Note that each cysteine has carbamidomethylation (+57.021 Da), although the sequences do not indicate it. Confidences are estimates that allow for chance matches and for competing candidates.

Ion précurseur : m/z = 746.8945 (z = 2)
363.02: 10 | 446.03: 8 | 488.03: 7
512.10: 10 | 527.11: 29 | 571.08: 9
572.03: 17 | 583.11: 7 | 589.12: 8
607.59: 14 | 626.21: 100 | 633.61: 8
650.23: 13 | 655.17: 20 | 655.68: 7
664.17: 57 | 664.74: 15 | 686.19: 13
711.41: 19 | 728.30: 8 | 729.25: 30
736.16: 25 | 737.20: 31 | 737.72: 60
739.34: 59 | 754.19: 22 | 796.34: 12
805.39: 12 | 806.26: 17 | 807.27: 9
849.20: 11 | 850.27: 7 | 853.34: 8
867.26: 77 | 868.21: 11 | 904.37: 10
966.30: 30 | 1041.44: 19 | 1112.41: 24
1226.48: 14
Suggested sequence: KVDALVIGGGMANTF, high, 99%
Modified residues: none; Monoisotopic mass: 1491.7755 Da; Precursor error: -0.7 ppm; Intensity explained: 66%; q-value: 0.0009; Cleavage: one end was not made by the enzyme
Interpreted peaks:
583.11	y5
754.19	y8
867.26	y9
966.30	y10
527.11	b5
626.21	b6
739.34	b7
796.34	b8
853.34	b9
1041.44	b11
1112.41	b12
1226.48	b13
664.17	b14 2+
363.02	y3-H2O
736.16	y8-H2O
849.20	y9-H2O
737.72	precursor-H2O 2+
868.21	y9 13C

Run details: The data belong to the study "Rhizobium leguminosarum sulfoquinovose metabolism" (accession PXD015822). The sample is from Rhizobium cf. leguminosarum. Whole-cell lysates in SDS buffer, acetone precipitation, urea/thiourea resuspension, TCEP reduction, chloroacetamide alkylation, overnight trypsin digestion, C18 StageTip cleanup; label-free DDA on LTQ Orbitrap Elite. The sample: material: whole cell lysate; treatment: sulfoquinovose. Proteins were cut into peptides with trypsin. Which instrument and fragmentation? LTQ Orbitrap Elite and CID. Expect fragment mass errors of up to 0.5 m/z.